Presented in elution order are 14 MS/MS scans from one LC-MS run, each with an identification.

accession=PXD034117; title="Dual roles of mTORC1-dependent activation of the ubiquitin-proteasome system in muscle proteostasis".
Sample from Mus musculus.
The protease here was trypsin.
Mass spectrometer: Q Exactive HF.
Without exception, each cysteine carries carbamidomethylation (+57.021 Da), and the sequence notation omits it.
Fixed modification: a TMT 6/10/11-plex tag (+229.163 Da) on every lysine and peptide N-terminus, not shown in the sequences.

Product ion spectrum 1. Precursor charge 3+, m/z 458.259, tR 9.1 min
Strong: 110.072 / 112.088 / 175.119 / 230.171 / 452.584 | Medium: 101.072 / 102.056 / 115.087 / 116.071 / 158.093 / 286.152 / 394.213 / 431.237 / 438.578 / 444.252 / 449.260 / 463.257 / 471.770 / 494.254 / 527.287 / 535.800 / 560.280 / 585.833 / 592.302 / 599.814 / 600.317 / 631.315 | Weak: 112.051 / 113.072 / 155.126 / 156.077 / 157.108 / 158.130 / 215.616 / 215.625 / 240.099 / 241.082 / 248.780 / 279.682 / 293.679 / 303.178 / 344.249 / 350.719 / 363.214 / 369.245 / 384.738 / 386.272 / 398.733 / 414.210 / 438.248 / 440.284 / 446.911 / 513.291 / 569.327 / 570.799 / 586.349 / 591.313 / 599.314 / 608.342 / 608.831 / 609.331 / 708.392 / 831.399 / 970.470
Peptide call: RAERAEQQR
Conf.: 0.99
Theoretical neutral mass: 1371.7534 Da
Matched intensity: 61%
Fragment assignments:
mz,ion
101.072,immonium Q
102.056,immonium E
112.088,immonium R-NH3
157.108,y1-H2O
158.093,y1-NH3
175.119,y1
230.171,whole tag
286.152,y2-NH3
293.679,b3++
303.178,y2
363.214,b4-NH3++
386.272,b1
394.213,y6++
398.733,b5-NH3++
414.210,y3-NH3
431.237,y3
440.284,b2-NH3
452.584,precursor-NH3+++
463.257,b6-NH3++
471.770,b6++
494.254,y8++
527.287,b7-NH3++
535.800,b7++
560.280,y4
569.327,b3-NH3
586.349,b3
591.313,b8-NH3++
631.315,y5
970.470,y8-NH3

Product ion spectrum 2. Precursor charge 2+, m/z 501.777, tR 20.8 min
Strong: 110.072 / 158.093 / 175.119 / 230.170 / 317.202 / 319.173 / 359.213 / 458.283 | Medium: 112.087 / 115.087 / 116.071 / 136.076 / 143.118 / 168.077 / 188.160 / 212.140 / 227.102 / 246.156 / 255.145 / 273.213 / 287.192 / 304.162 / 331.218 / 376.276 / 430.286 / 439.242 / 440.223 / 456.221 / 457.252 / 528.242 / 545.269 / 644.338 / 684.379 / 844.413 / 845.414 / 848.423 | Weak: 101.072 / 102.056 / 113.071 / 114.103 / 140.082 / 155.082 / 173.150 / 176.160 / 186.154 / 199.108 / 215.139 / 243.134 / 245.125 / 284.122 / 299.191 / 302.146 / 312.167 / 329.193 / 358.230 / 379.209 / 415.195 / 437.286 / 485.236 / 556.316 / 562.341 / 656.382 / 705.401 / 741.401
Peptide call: EVPEGSR
Conf.: 0.98
Theoretical neutral mass: 1001.5345 Da
Matched intensity: 47%
Fragment assignments:
mz,ion
102.056,immonium E
112.087,immonium R-NH3
158.093,y1-NH3
175.119,y1
230.170,whole tag
245.125,y2-NH3
284.122,internal PEG
302.146,y3-NH3
319.173,y3
331.218,a1
359.213,b1
430.286,a2
458.283,b2
528.242,y5-NH3
545.269,y5
644.338,y6
656.382,a4
684.379,b4
741.401,b5

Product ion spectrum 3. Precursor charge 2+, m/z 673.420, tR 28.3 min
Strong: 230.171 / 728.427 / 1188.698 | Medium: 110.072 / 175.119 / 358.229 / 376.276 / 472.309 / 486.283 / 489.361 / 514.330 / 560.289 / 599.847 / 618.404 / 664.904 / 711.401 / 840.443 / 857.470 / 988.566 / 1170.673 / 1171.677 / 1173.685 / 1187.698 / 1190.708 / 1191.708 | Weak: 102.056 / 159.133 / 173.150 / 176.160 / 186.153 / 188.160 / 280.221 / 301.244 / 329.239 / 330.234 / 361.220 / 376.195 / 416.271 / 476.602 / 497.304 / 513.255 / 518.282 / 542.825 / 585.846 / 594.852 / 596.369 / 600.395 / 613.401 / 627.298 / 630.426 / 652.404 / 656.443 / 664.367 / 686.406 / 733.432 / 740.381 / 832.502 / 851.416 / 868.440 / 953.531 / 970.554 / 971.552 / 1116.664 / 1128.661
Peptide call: QRVDELK
Conf.: 0.90
Theoretical neutral mass: 1344.8131 Da
Matched intensity: 43%
Fragment assignments:
mz,ion
102.056,immonium E
230.171,whole tag
330.234,a1
358.229,b1
376.276,y1
489.361,y2
497.304,b2-NH3
514.330,b2
596.369,b3-NH3
600.395,y3-H2O
613.401,b3
618.404,y3
664.904,precursor-NH3++
711.401,b4-NH3
728.427,b4
733.432,y4
832.502,y5
840.443,b5-NH3
857.470,b5
953.531,b6-NH3
970.554,b6

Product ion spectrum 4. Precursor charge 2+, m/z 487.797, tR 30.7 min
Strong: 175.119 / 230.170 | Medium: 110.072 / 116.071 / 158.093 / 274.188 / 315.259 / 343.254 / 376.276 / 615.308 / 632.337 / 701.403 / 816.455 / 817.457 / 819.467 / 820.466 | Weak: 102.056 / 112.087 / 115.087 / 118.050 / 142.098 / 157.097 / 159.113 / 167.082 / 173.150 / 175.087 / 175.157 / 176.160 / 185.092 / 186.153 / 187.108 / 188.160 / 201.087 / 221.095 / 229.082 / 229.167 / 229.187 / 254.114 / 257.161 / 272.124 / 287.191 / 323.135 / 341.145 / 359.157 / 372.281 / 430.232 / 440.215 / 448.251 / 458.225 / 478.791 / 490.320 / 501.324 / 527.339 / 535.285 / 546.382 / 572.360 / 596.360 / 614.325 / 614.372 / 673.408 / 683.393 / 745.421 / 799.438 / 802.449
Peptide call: LPSSSVR
Conf.: 0.99
Theoretical neutral mass: 973.5759 Da
Matched intensity: 66%
Fragment assignments:
mz,ion
112.087,immonium R-NH3
157.097,internal PS-CO
158.093,y1-NH3
159.113,internal SV-CO
167.082,internal PS-H2O
175.119,y1
185.092,internal PS
187.108,internal SV
230.170,whole tag
254.114,internal PSS-H2O
257.161,y2-NH3
272.124,internal PSS
274.188,y2
315.259,a1
343.254,b1
359.157,internal PSSS
448.251,y4
458.225,internal PSSSV
478.791,precursor-H2O++
527.339,b3
535.285,y5
596.360,b4-H2O
614.325,y6-H2O
614.372,b4
615.308,y6-NH3
632.337,y6
673.408,a5
683.393,b5-H2O
701.403,b5

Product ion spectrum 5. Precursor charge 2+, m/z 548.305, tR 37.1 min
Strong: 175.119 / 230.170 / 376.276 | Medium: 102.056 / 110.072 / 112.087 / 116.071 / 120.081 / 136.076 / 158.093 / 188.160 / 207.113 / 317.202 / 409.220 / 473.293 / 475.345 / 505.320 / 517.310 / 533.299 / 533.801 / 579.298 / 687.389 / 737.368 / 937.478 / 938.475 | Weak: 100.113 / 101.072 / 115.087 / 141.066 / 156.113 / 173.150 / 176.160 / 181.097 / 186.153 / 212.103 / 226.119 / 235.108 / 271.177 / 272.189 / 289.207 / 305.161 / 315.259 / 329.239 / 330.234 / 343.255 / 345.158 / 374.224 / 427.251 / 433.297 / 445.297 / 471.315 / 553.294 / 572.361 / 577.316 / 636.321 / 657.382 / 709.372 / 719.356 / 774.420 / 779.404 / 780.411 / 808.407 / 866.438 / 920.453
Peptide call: SFDGTALR
Conf.: 0.99
Theoretical neutral mass: 1094.5923 Da
Matched intensity: 43%
Fragment assignments:
mz,ion
112.087,immonium R-NH3
120.081,immonium F
158.093,y1-NH3
175.119,y1
230.170,whole tag
271.177,y2-NH3
289.207,a1
317.202,b1
517.310,y5
579.298,b3
636.321,b4
709.372,a5
719.356,b5-H2O
737.368,b5
779.404,y7
780.411,a6
808.407,b6

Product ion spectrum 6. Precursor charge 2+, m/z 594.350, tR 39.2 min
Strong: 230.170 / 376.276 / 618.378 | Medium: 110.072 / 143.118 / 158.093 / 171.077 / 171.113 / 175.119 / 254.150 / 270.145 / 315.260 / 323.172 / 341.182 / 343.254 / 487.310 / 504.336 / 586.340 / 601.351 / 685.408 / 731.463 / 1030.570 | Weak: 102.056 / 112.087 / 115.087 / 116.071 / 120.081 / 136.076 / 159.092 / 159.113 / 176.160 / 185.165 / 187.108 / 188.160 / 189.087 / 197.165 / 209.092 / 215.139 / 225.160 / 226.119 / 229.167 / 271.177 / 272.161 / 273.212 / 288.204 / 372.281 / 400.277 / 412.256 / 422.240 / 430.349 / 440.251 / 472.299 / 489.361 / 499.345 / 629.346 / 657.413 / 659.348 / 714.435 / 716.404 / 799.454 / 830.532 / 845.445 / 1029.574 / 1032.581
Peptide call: LENVNTLR
Conf.: 0.90
Theoretical neutral mass: 1186.6873 Da
Matched intensity: 32%
Fragment assignments:
mz,ion
102.056,immonium E
112.087,immonium R-NH3
158.093,y1-NH3
175.119,y1
230.170,whole tag
271.177,y2-NH3
288.204,y2
315.260,a1
343.254,b1
472.299,b2
586.340,b3
657.413,a4
685.408,b4
716.404,y6
799.454,b5
845.445,y7

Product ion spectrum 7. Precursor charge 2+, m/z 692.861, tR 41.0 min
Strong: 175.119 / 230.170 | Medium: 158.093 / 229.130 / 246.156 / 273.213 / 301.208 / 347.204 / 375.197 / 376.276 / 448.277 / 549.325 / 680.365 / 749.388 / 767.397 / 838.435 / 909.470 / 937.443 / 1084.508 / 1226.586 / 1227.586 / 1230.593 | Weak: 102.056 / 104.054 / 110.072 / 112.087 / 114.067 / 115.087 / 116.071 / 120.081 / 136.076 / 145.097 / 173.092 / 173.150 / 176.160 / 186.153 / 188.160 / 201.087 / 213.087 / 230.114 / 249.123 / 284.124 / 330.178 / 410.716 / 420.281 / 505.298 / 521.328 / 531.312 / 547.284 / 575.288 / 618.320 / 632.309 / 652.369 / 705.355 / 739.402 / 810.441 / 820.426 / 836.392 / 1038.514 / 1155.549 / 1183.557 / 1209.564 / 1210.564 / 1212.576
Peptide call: AFTMSAAETAR
Conf.: 0.99
Theoretical neutral mass: 1383.7019 Da
Matched intensity: 76%
Fragment assignments:
mz,ion
102.056,immonium E
104.054,immonium M
112.087,immonium R-NH3
120.081,immonium F
145.097,internal TA-CO
158.093,y1-NH3
173.092,internal TA
175.119,y1
201.087,internal AE
229.130,y2-NH3
230.114,internal SAA
230.170,whole tag
246.156,y2
249.123,internal FT
273.213,a1
301.208,b1
330.178,y3-NH3
347.204,y3
420.281,a2
448.277,b2
521.328,a3
531.312,b3-H2O
547.284,y5
549.325,b3
618.320,y6
652.369,a4
680.365,b4
705.355,y7
739.402,a5
749.388,b5-H2O
767.397,b5
810.441,a6
820.426,b6-H2O
836.392,y8
838.435,b6
909.470,b7
937.443,y9
1038.514,b8
1084.508,y10

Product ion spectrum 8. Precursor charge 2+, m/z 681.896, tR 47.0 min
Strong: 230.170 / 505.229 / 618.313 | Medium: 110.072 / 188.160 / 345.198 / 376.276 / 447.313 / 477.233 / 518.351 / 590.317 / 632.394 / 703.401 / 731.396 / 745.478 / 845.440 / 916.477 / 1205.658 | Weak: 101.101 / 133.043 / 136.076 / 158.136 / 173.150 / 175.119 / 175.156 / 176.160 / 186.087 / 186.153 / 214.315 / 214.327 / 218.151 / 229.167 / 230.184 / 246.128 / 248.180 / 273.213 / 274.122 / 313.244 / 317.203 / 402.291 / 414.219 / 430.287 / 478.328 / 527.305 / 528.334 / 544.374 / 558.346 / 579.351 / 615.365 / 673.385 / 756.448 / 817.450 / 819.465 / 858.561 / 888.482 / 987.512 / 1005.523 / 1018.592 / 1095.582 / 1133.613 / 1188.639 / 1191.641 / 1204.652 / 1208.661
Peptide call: DCLINAAK
Conf.: 0.99
Theoretical neutral mass: 1361.7743 Da
Matched intensity: 79%
Fragment assignments:
mz,ion
133.043,immonium C(cam)
186.087,internal NA
230.170,whole tag
246.128,internal CL-CO
274.122,internal CL
317.203,a1
345.198,b1
376.276,y1
430.287,y2-NH3
447.313,y2
477.233,a2
505.229,b2
518.351,y3
590.317,a3
615.365,y4-NH3
618.313,b3
632.394,y4
673.385,precursor-NH3++
703.401,a4
731.396,b4
745.478,y5
817.450,a5
845.440,b5
858.561,y6
888.482,a6
916.477,b6
987.512,b7
1018.592,y7

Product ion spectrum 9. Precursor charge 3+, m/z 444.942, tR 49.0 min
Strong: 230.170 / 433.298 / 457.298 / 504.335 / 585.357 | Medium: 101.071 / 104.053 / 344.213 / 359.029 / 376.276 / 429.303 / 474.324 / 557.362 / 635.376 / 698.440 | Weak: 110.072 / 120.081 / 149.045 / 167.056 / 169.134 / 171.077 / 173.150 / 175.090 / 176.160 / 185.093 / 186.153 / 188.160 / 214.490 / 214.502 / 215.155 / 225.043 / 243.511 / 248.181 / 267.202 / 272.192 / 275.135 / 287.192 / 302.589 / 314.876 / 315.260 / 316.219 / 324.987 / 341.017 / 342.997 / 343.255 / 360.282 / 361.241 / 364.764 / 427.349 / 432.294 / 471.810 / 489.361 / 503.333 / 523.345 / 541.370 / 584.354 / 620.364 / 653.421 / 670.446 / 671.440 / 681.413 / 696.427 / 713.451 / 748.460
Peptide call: GGIQIMAGK
Conf.: 0.99
Theoretical neutral mass: 1331.8001 Da
Matched intensity: 72%
Fragment assignments:
mz,ion
101.071,immonium Q
104.053,immonium M
230.170,whole tag
287.192,b1
316.219,a2
344.213,b2
376.276,y1
429.303,a3
433.298,y2
457.298,b3
504.335,y3
557.362,a4
585.357,b4
635.376,y4
670.446,a5
681.413,b5-NH3
698.440,b5
748.460,y5

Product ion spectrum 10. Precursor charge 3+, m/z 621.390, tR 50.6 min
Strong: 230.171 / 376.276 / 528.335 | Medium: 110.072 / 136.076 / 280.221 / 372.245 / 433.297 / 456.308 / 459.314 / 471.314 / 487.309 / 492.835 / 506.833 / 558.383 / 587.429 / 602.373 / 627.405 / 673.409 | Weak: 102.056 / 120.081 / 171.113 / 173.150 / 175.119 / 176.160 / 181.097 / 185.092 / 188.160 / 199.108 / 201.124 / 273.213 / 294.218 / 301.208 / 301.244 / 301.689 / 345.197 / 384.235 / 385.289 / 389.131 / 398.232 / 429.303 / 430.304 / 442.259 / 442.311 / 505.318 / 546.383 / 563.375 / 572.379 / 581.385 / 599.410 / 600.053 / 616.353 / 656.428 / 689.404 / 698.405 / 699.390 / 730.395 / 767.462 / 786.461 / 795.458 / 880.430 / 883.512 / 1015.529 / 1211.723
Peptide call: KPLNTLDVM[Oxidation]K
Conf.: 0.90
Theoretical neutral mass: 1861.1315 Da
Matched intensity: 36%
Fragment assignments:
mz,ion
230.171,whole tag
294.218,b1++
376.276,y1
456.308,b4++
459.314,y2-CH4SO
506.833,b5++
558.383,y3-CH4SO
563.375,b6++
587.429,b1
600.053,precursor-CH4SO+++
673.409,y4-CH4SO
1211.723,y9-CH4SO

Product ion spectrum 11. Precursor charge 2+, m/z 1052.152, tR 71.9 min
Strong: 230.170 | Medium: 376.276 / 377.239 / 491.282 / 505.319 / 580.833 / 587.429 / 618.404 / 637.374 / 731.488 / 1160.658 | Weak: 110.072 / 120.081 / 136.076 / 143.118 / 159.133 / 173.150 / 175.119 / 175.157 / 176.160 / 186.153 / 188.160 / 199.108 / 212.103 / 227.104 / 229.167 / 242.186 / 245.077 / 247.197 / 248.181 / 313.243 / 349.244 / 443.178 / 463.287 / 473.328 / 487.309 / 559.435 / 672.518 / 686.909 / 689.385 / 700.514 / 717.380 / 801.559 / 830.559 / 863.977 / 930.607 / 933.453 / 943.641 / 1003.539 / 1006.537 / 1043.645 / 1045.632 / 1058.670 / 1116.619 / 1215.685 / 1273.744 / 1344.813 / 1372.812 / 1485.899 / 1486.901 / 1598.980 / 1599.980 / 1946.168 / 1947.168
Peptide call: KLTEDDLVLLEK
Conf.: 0.99
Theoretical neutral mass: 2102.2807 Da
Matched intensity: 68%
Fragment assignments:
mz,ion
230.170,whole tag
245.077,internal ED
376.276,y1
487.309,y2-H2O
505.319,y2
559.435,a1
580.833,b6++
587.429,b1
618.404,y3
637.374,b7++
672.518,a2
686.909,b8++
700.514,b2
731.488,y4
801.559,b3
830.559,y5
930.607,b4
943.641,y6
1043.645,precursor-NH3++
1045.632,b5
1058.670,y7
1160.658,b6
1273.744,b7
1344.813,a8
1372.812,b8
1485.899,b9
1486.901,b9 M+1
1598.980,b10
1599.980,b10 M+1

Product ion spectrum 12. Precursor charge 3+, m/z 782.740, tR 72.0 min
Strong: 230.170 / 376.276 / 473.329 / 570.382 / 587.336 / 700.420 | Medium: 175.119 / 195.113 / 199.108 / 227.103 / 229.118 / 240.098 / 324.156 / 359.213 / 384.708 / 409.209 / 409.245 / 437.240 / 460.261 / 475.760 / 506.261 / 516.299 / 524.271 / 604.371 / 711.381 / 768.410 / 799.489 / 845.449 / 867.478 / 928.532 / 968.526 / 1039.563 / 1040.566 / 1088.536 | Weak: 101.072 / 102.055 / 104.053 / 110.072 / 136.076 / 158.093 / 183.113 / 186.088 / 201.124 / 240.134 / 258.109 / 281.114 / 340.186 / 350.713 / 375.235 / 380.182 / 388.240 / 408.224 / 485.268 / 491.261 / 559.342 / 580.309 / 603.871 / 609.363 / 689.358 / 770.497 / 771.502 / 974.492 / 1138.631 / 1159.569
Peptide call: SAQALVEQMANEGVNAESIR
Conf.: 0.99
Theoretical neutral mass: 2345.1848 Da
Matched intensity: 36%
Fragment assignments:
mz,ion
101.072,immonium Q
102.055,immonium E
104.053,immonium M
158.093,y1-NH3
175.119,y1
230.170,whole tag
375.235,y3
388.240,b2
516.299,b3
559.342,a4
587.336,b4
689.358,y6
700.420,b5
799.489,b6
845.449,y8
928.532,b7
974.492,y9
1039.563,b8-NH3
1040.566,b8-NH3 M+1
1088.536,y10
1159.569,y11

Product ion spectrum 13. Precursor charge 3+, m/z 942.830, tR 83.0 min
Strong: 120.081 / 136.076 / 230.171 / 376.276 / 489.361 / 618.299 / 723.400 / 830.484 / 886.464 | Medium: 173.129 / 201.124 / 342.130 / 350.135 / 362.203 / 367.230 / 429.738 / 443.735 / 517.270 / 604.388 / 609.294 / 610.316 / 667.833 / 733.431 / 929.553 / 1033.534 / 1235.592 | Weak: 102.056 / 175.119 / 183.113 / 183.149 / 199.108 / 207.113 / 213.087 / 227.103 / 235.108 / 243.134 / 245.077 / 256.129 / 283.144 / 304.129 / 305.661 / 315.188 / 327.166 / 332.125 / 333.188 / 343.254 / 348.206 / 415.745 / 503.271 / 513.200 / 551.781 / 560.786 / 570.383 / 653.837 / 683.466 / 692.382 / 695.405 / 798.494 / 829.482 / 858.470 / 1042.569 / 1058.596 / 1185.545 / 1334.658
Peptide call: HGGELYFSDVYASLEVPEDIK
Conf.: 0.99
Theoretical neutral mass: 2825.4529 Da
Matched intensity: 87%
Fragment assignments:
mz,ion
102.056,immonium E
120.081,immonium F
136.076,immonium Y
173.129,internal SL-CO
183.113,internal SL-H2O
199.108,internal PE-CO
201.124,internal SL
207.113,internal FS-CO
227.103,internal PE
230.171,whole tag
235.108,internal FS
243.134,internal EL
245.077,internal ED
305.661,b4++
332.125,internal FSD-H2O
342.130,internal PED
350.135,internal FSD
362.203,b5++
367.230,b1
376.276,y1
415.745,y5++
443.735,b6++
489.361,y2
513.200,internal YFSD
517.270,b7++
551.781,b8-H2O++
560.786,b8++
604.388,y3
609.294,b9-H2O++
610.316,b4
618.299,b9++
667.833,b10++
695.405,a5
723.400,b5
733.431,y4
830.484,y5
858.470,a6
886.464,b6
929.553,y6
1033.534,b7
1058.596,y7
1235.592,b9
1334.658,b10
Another precursor seems to contribute: LGLGIDEDEVTAEEPSAAVPDEIPPLEGDEDASR (4+), giving y1 175.119, y3 333.188, b4 570.383, b5 683.466, b6 798.494, b8 1042.569, y11 1185.545

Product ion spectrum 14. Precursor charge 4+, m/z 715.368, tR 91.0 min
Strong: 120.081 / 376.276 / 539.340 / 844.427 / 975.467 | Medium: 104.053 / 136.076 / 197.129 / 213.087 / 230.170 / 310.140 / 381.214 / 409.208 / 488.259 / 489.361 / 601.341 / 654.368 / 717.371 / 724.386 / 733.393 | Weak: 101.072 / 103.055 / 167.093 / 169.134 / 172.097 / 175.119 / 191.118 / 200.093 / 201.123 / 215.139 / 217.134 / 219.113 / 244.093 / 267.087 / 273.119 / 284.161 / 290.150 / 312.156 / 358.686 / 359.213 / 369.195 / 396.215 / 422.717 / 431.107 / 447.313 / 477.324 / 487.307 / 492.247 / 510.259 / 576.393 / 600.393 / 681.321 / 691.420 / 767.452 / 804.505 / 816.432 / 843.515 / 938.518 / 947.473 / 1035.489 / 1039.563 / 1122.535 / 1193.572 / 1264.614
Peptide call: EEIDQMFAAFPPDVTGNLDYK
Conf.: 0.99
Theoretical neutral mass: 2857.4250 Da
Matched intensity: 77%
Fragment assignments:
mz,ion
101.072,immonium Q
104.053,immonium M
120.081,immonium F
136.076,immonium Y
191.118,internal FA-CO
201.123,internal VT
213.087,internal PD
219.113,internal FA
230.170,whole tag
244.093,internal DQ
273.119,internal TGN
290.150,internal FAA
310.140,internal PPD
312.156,internal PDV
359.213,b1
376.276,y1
409.208,internal PPDV
488.259,b2
510.259,internal PPDVT
539.340,y2
601.341,b3
654.368,y3
724.386,y11++
767.452,y4
816.432,a5
844.427,b5
938.518,y6
947.473,a6
975.467,b6
1039.563,y7
1122.535,b7
1193.572,b8
1264.614,b9